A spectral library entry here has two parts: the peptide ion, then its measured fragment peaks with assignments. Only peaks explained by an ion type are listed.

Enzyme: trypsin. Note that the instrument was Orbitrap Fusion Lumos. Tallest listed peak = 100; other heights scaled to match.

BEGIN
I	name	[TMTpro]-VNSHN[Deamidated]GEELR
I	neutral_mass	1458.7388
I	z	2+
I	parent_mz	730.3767
288.203(24) [y(2)]
305.214(8) [intact tag]
404.284(22) [b(1)]
417.246(10) [y(3)]
518.323(8) [b(2)]
586.777(10) [b(8) 2+]
603.310(100) [y(5)]
700.327(8) [y(6)-H2O]
718.336(33) [y(6)]
721.370(8) [precursor-H2O 2+]
721.862(11) [precursor-NH3 2+]
742.420(14) [b(4)]
857.444(19) [b(5)]
1056.469(11) [y(9)]
END
Confidence: 99%

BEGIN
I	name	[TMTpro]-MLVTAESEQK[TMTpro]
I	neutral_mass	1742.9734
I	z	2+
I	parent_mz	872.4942
305.215(58) [intact tag]
436.254(95) [b(1)]
451.319(100) [y(1)]
549.338(100) [b(2)]
579.381(37) [y(2)]
648.405(79) [b(3)]
749.459(47) [b(4)]
795.455(41) [y(4)]
924.497(21) [y(5)]
949.542(53) [b(6)]
995.533(36) [y(6)]
1096.576(63) [y(7)]
1165.618(28) [b(8)]
1195.654(34) [y(8)]
1293.674(30) [b(9)]
1308.736(27) [y(9)]
END
Confidence: 99%

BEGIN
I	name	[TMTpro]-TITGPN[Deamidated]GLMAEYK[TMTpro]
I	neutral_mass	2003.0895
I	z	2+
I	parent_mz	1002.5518
305.214(15) [intact tag]
378.268(6) [a(1)]
406.262(76) [b(1)]
451.320(45) [y(1)]
491.353(11) [a(2)]
501.336(11) [b(2)-H2O]
519.346(52) [b(2)]
592.399(6) [a(3)]
602.383(10) [b(3)-H2O]
614.383(50) [y(2)]
620.394(56) [b(3)]
659.408(7) [b(4)-H2O]
664.350(10) [y(9) 2+]
677.415(42) [b(4)]
743.430(20) [y(3)]
774.470(6) [b(5)]
814.464(34) [y(4)]
889.494(74) [b(6)]
945.502(25) [y(5)]
946.519(19) [b(7)]
993.547(14) [precursor-H2O 2+]
1031.606(6) [a(8)]
1058.592(13) [y(6)]
1059.597(19) [b(8)]
1115.607(100) [y(7)]
1190.634(18) [b(9)]
1230.634(25) [y(8)]
1261.683(14) [b(10)]
1309.669(5) [y(9)-H2O]
1327.691(34) [y(9)]
1384.711(27) [y(10)]
1390.719(21) [b(11)]
1485.750(23) [y(11)]
1553.782(11) [b(12)]
1598.823(14) [y(12)]
END
Confidence: 99%

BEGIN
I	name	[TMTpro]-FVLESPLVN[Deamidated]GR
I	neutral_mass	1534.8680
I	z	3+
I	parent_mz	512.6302
175.119(10) [y(1)]
183.149(11) [PL-CO internal]
211.144(14) [PL internal]
232.140(74) [y(2)]
298.174(4) [SPL internal]
305.214(11) [intact tag]
328.689(24) [y(6) 2+]
330.139(11) [y(3)-NH3]
347.166(49) [y(3)]
424.288(8) [a(1)]
429.207(5) [y(4)-NH3]
446.234(42) [y(4)]
452.282(55) [b(1)]
523.355(15) [a(2)]
551.350(100) [b(2)]
559.317(25) [y(5)]
636.438(6) [a(3)]
656.370(32) [y(6)]
664.433(47) [b(3)]
743.403(15) [y(7)]
765.482(4) [a(4)]
793.476(16) [b(4)]
862.501(4) [b(5)-H2O]
880.512(7) [b(5)]
END
Confidence: 99%

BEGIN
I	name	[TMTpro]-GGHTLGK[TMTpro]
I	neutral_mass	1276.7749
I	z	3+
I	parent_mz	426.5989
110.071(45) [imm(H)]
278.662(65) [b(3) 2+]
305.214(11) [intact tag]
320.180(53) [b(4)-H2O 2+]
329.185(34) [b(4) 2+]
362.237(8) [b(1)]
419.257(90) [b(2)]
420.595(12) [precursor-H2O 3+]
451.320(17) [y(1)]
508.341(100) [y(2)]
528.321(17) [a(3)]
556.316(27) [b(3)]
621.425(33) [y(3)]
639.354(4) [b(4)-H2O]
657.364(6) [b(4)]
704.466(2) [y(4)-H2O]
722.475(9) [y(4)]
END
Confidence: 99%